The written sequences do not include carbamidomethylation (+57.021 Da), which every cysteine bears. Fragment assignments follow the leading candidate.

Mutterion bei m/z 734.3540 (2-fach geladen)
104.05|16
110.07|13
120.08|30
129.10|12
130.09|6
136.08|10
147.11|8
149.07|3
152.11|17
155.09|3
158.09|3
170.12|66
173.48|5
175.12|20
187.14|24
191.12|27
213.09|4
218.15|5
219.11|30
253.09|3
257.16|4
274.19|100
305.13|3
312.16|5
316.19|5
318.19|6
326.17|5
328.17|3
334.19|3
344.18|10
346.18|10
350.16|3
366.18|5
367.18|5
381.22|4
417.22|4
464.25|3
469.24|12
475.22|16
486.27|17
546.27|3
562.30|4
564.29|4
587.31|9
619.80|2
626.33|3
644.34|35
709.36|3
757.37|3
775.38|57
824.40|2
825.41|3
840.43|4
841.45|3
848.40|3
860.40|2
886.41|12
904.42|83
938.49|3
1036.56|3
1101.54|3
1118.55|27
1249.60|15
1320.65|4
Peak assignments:
274.19 y2
904.42 y8
775.38 y7
644.34 y6
219.11 b2
120.08 immonium F
1118.55 y9
191.12 a2
175.12 y1
486.27 y4
104.05 immonium M
475.22 MK(+86.04)E internal
1249.60 y10
886.41 y8-H2O
469.24 y4-NH3
344.18 K(+86.04)E internal
346.18 MK(+86.04) internal
587.31 y5
318.19 MK(+86.04)-CO internal
316.19 K(+86.04)E-CO internal
326.17 K(+86.04)E-H2O internal
312.16 PDV internal
213.09 PD internal
257.16 y2-NH3
564.29 b4
417.22 AMK(+86.04) internal
546.27 AMK(+86.04)E internal
757.37 y7-H2O
626.33 y6-H2O
158.09 y1-NH3
350.16 b3
Proposed sequence: FAMK(+86.04)EMGTPDVR (confidence 90%)
Modifications: hydroxyisobutyrylation on K4; Precursor mass error: +2.5 ppm; Protein match: Large ribosomal subunit protein eL31 (Rpl31, P62900); Location: 52-63; Organism: Mus musculus; Neutral mass: 1466.693 Da; Order not fixed by the main ion series: F1-A2, P9-D10

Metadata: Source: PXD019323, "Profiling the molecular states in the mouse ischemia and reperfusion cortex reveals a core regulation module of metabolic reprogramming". The sample derives from Mus musculus. Digest: trypsin. Fragmentation by HCD; spectra measured on Q Exactive Plus.